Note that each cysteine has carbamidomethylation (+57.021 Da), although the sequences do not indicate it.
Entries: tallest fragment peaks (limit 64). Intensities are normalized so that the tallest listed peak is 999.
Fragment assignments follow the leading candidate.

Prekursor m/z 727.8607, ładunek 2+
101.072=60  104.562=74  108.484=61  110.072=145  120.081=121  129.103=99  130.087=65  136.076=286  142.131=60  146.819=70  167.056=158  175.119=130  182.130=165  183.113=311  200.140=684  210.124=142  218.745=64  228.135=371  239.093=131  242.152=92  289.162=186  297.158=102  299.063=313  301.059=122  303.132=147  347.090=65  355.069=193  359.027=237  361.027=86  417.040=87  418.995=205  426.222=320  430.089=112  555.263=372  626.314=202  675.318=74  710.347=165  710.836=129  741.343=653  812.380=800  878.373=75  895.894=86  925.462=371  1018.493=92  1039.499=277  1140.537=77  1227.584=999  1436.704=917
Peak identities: 1227.584 y10; 812.380 y6; 200.140 a2; 741.343 y5; 555.263 y4; 925.462 y7; 228.135 b2; 426.222 y3; 1039.499 y8; 626.314 b6-NH3; 289.162 y2; 303.132 internal STN; 110.072 imm(H); 210.124 b2-H2O; 175.119 y1; 297.158 b3-H2O; 101.072 a1
Best hit: QVSTNLAWEHNR
Confidence in the match: near certain, 99%
PTMs: none
Calculated mass: 1453.7062 Da
Error: +0.4 ppm
Matched intensity: 55%
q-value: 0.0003
Measured neutral mass: 1453.707 Da
Order not fixed by the main ion series: Q1-V2, S3-T4

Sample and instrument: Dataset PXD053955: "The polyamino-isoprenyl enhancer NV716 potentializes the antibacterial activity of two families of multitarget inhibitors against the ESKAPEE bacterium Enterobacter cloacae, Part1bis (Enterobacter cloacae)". Taxon: Enterobacter cloacae. For digestion, trypsin was used. What were the spectra measured on? Q Exactive Plus. These are deconvoluted peaks, so an ion of higher charge, the precursor included, can appear at its 1+ m/z.